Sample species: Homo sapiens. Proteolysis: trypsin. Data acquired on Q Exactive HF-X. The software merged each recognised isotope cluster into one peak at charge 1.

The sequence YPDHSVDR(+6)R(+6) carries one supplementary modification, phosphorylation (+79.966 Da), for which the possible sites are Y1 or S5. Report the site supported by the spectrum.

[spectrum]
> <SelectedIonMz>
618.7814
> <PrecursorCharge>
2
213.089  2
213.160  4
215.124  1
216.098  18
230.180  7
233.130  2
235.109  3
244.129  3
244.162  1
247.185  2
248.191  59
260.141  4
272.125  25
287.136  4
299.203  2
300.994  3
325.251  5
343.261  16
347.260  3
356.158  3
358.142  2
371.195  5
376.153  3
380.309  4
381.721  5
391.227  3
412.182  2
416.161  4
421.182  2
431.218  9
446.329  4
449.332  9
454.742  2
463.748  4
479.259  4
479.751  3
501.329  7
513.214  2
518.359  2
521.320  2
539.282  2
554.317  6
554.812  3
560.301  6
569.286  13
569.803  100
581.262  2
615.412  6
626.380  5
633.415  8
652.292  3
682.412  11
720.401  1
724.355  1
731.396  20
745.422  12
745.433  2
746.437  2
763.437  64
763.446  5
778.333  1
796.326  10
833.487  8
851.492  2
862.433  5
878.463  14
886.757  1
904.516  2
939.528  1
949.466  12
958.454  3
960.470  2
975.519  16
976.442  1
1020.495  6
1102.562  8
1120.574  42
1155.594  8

Judged by b3 at 376.153, y6^2 at 431.218 and b4 at 513.214, the fit is to S5 and not to Y1. The peptide is YPDHS(ph)VDR(+6)R(+6); the site is S5.

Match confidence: 99%
Annotation: 233.130 is a2; 325.251 is y2-18; 343.261 is y2; 358.142 is b3-18; 376.153 is b3; 431.218 is y6^2; 513.214 is b4; 569.803 is parent-98^2; 626.380 is y5-98; 724.355 is y5; 763.437 is y6-98; 796.326 is b7-98; 878.463 is y7-98; 958.454 is b8-98; 975.519 is y8-98; 976.442 is y7